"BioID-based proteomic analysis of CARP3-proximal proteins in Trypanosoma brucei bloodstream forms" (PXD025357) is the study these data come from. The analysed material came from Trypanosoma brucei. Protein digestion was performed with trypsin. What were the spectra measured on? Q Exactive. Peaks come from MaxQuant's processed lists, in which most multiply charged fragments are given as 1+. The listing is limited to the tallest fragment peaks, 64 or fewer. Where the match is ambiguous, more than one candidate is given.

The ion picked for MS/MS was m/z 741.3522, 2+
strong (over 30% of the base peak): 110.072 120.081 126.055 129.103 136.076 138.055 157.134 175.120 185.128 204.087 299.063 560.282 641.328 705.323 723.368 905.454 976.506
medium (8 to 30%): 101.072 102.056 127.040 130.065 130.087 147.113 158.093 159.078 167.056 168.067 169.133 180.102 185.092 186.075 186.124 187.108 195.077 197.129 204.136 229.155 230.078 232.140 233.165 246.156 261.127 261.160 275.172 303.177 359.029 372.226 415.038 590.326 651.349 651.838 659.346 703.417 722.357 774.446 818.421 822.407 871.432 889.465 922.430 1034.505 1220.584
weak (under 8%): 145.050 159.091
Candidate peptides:
1) ALDNYSLPGEM(ox)QK: very high, 98%
Mods: oxidation on M11 | Chemical formula: C63H100N16O23S | Calculated mass: 1480.6868 Da | Mass error: +2.1 ppm | Explained intensity: 30% | Bonds covered: 6 of 12 | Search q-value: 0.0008 | Source protein: Guanine nucleotide-binding protein-like 1 (Tb07.8P12.880, Q57TZ6) | Protein positions: 195-207 | Order taken from the database: A1-L2, D3-Y5, P8-M11
Interpreted peaks:
| m/z | ion |
|---|---|
| 101.072 | imm(Q) |
| 102.056 | imm(E) |
| 129.103 | y1-18 |
| 130.087 | y1-17 |
| 136.076 | imm(Y) |
| 147.113 | y1 |
| 157.134 | a2 |
| 185.128 | b2 |
| 275.172 | y2 |
| 641.328 | y6-64 |
| 705.323 | y6 |
| 818.421 | y7 |
| 905.454 | y8 |